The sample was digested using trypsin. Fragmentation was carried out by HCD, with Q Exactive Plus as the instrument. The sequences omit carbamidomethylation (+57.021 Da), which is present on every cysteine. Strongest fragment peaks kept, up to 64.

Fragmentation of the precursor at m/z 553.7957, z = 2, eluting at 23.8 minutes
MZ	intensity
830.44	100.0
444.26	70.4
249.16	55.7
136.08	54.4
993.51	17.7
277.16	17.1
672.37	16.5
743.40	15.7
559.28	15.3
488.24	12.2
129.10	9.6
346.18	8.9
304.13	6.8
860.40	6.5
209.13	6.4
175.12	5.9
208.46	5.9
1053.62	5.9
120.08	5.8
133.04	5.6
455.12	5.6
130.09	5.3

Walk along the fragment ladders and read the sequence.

The precursor ion at m/z 553.7957 carries charge 2+, so its neutral mass is 1105.577 Da.

y series, C-terminal residue first, counted from water plus a proton (19.018):
y1 175.12: +156.10 = R
y 444.26: +269.14 = an open gap
y 559.28: +115.02 = D
y 672.37: +113.09 = L/I
y 743.40: +71.03 = A
y 830.44: +87.04 = S
y 993.51: +163.07 = Y
Intact peptide (MH+) less the final y ion: 113.07 = L/I

From these steps alone: LYSALD<gap 269.14>R. L stands for leucine or isoleucine, which have the same mass.

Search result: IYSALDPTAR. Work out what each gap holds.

- PTA: calculated 269.138, observed 269.14
Peptide mass: 1105.577 Da (calculated).

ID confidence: 99%
Identified fragments: 136.08 = imm Y | 175.12 = y(1) | 249.16 = a(2) | 277.16 = b(2) | 346.18 = b(3)-18 | 444.26 = y(4) | 559.28 = y(5) | 672.37 = y(6) | 743.40 = y(7) | 830.44 = y(8) | 993.51 = y(9)